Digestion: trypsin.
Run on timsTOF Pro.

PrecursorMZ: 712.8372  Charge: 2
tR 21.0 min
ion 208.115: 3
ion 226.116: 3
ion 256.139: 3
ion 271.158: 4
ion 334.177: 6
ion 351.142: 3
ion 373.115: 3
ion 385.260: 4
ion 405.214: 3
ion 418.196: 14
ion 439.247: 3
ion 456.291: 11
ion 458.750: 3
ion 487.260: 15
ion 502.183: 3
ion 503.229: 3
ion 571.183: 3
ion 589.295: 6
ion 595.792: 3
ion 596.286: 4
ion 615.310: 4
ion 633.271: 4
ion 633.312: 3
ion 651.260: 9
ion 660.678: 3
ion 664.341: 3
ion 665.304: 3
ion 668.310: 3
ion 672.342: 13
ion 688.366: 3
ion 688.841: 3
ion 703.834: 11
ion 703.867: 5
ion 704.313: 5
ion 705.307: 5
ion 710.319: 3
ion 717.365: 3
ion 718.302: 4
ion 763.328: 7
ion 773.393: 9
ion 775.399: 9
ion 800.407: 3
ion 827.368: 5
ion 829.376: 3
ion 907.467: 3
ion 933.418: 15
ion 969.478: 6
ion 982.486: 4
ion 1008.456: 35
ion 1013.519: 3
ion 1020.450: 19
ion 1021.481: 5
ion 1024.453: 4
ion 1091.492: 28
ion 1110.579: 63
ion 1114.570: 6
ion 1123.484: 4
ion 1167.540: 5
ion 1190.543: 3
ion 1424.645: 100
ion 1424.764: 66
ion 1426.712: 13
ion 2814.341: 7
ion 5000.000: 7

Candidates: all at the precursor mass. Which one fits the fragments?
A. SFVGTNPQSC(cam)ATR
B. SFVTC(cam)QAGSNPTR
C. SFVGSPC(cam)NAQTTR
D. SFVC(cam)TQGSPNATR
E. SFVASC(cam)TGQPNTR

Option E. b and y ions matched: 5 for A, 5 for B, 4 for C, 4 for D and 11 for E.

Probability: 99%
Ion assignments:
487.260	y_4
615.310	y_5
672.342	y_6
773.393	y_7
933.418	y_8
1020.450	y_9
1091.492	y_10
1190.543	y_11
595.792	y_11++
334.177	b_3
405.214	b_4
703.834	p-H2O++
704.313	p-NH3++